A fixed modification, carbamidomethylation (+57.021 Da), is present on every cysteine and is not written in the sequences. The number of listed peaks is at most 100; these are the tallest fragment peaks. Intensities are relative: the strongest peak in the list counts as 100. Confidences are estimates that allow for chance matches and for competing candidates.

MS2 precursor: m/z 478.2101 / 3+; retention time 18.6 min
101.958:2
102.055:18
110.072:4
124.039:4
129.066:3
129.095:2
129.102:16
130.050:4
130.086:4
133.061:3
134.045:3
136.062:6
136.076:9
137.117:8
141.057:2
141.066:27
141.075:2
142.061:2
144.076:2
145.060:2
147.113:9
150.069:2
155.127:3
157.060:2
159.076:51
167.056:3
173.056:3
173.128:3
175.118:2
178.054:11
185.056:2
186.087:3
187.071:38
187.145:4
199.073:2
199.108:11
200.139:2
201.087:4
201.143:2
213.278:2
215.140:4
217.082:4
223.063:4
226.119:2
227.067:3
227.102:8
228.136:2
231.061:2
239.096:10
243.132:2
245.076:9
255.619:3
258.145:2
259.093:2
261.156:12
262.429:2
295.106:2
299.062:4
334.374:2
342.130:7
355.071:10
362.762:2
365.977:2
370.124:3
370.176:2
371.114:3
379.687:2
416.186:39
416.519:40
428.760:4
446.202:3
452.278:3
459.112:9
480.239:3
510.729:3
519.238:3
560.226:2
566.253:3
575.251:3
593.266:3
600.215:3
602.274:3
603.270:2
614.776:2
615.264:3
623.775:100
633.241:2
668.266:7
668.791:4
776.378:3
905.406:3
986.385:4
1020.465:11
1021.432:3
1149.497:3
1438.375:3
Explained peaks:
mz,ion
147.113,y(1) +K
261.156,y(2) +N
519.238,y(4) +EE
776.378,y(6) +EK
905.406,y(7) +E
1020.465,y(8) +N(deam)
510.729,y(8)^2
1149.497,y(9) +E
575.251,y(9)^2
623.775,y(10)^2 +P
416.186,y(10)^3
187.071,b(2) +GE
129.102,y(1)-H2O
130.086,y(1)-NH3
379.687,y(6)-H2O^2
566.253,y(9)-H2O^2
614.776,y(10)-H2O^2
615.264,y(10)-NH3^2
159.076,a(2)
342.130,PEN(deam) internal
600.215,PEN(deam)EE internal
102.055,imm. E
416.519,y(10)^3+i
Plausible peptides:
* GEPEN(deam)EEKEENK 0.99
Mods: deamidation on N5 | Molecular formula: C57H89N15O28 | Theoretical neutral mass: 1431.6001 Da | Explained intensity: 56% | Species: Homo sapiens | Residues the ladder does not order: G1-E2, E7-K8

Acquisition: The sample derives from Homo sapiens. Proteolysis: trypsin. The peptide ions were fragmented by HCD.